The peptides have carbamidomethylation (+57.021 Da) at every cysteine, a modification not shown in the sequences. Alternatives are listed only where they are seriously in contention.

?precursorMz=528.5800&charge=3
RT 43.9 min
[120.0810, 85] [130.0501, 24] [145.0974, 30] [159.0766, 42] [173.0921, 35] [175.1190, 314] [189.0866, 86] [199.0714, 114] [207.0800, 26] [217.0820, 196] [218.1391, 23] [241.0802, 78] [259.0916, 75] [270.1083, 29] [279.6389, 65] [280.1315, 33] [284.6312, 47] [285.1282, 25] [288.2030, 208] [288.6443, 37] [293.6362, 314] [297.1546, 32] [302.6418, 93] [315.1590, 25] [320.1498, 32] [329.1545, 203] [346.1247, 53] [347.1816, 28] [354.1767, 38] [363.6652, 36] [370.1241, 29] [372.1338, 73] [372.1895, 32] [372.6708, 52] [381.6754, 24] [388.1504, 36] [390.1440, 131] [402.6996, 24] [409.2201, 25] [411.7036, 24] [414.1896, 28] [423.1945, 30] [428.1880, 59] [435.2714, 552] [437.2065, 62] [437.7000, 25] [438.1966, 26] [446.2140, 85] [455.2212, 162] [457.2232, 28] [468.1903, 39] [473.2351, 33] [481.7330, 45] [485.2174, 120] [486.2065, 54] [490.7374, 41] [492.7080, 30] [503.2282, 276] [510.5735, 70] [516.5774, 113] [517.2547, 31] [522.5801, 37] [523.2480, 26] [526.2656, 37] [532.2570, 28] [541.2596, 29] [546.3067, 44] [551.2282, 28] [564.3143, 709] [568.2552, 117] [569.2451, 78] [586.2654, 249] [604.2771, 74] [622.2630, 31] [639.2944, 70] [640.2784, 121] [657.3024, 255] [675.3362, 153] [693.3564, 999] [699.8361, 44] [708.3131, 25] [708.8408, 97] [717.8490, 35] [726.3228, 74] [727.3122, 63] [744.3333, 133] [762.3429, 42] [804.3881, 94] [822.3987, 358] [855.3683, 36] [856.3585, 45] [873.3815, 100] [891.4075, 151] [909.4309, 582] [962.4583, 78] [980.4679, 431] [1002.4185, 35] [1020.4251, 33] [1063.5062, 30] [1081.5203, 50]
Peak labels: 175.1190 -> y1 +R | 288.2030 -> y2 +L | 435.2714 -> y3 +F | 218.1391 -> y3^2 | 564.3143 -> y4 +E | 693.3564 -> y5 +E | 347.1816 -> y5^2 | 822.3987 -> y6 +E | 411.7036 -> y6^2 | 909.4309 -> y7 +S | 455.2212 -> y7^2 | 980.4679 -> y8 +A | 490.7374 -> y8^2 | 1081.5203 -> y9 +T | 541.2596 -> y9^2 | 390.1440 -> b4 | 503.2282 -> b5 +L | 604.2771 -> b6 +T | 762.3429 -> b8 +AS | 1020.4251 -> b10 +EE | 546.3067 -> y4-18 | 804.3881 -> y6-18 | 402.6996 -> y6-18^2 | 446.2140 -> y7-18^2 | 962.4583 -> y8-18 | 481.7330 -> y8-18^2 | 1063.5062 -> y9-18 | 532.2570 -> y9-18^2 | 717.8490 -> y13-18^2 | 372.1338 -> b4-18 | 485.2174 -> b5-18 | 486.2065 -> b5-17 | 586.2654 -> b6-18 | 657.3024 -> b7-18 | 744.3333 -> b8-18 | 873.3815 -> b9-18 | 1002.4185 -> b10-18 | 522.5801 -> precursor-18^3 | 145.0974 -> int. TA-28 | 159.0766 -> int. AS | 173.0921 -> int. TA | 189.0866 -> int. SE-28 | 199.0714 -> int. SE-18 | 217.0820 -> int. SE | 241.0802 -> int. EE-18 | 259.0916 -> int. EE | 346.1247 -> int. SEE | 372.1895 -> int. GSNL | 120.0810 -> imm. F
Top hit: MGSNLTASEEEFLR, 0.90
Mods: none; Chemical formula: C66H106N18O25S; Monoisotopic mass: 1582.7297 Da; Mass error: -7.3 ppm; Explained intensity: 71%; From protein: Beta-catenin-interacting protein 1 (CTNNBIP1, Q9NSA3); Position in protein: 29-42; Observed mass: 1582.718 Da

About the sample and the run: The sample under study is from Homo sapiens. The enzyme used for digestion was trypsin. The data were collected using HCD fragmentation.